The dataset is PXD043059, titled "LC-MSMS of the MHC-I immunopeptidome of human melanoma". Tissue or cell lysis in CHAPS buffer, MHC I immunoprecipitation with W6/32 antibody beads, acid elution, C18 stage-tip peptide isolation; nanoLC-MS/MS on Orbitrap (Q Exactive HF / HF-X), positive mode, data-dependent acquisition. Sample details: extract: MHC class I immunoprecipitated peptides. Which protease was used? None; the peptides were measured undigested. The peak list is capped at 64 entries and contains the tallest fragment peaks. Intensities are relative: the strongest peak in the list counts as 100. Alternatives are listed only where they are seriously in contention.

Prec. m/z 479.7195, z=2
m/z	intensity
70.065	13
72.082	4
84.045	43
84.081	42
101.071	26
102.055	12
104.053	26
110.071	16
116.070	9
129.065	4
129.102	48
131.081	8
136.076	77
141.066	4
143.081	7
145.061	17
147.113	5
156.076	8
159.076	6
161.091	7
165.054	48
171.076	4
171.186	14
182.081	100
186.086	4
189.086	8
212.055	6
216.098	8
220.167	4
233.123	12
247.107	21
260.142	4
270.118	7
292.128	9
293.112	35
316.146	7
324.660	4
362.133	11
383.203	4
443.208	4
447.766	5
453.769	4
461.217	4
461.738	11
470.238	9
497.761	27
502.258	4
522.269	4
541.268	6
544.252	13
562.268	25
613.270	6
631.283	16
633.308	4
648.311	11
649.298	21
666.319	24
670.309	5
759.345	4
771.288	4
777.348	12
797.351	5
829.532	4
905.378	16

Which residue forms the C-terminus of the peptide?
Y = tyrosine.

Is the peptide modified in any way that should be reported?
No, none.

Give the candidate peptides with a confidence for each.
{"SGMKGTSQY": "confident"}

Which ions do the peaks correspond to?
182.081 → y1
136.076 → imm(Y)
84.045 → imm(Q-NH3)
84.081 → imm(K-NH3)
293.112 → y2-NH3
104.053 → imm(M)
101.071 → imm(Q)
562.268 → b6
666.319 → y6-NH3
649.298 → b7
145.061 → b2
631.283 → b7-H2O
544.252 → b6-H2O
777.348 → b8
292.128 → y2-H2O
189.086 → internal-TS
216.098 → internal-SQ
131.081 → internal-GT-CO
316.146 → b7-H2O++
161.091 → internal-TS-CO
159.076 → internal-GT
797.351 → y7-NH3
141.066 → internal-GT-H2O
171.076 → internal-TS-H2O
759.345 → b8-H2O
461.217 → b5
260.142 → internal-MK
443.208 → b5-H2O

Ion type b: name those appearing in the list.
b2, b5, b6, b7 and b8.

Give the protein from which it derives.
Transcription factor E2-alpha (TCF3, P15923), residues 141 to 149.

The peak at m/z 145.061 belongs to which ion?
mz=145.061; ion=b2; description=the first 2 residues (SG), charge 1+

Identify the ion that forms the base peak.
The peak at m/z 182.081 is the ion y1, which here means the last residue (Y), charge 1+.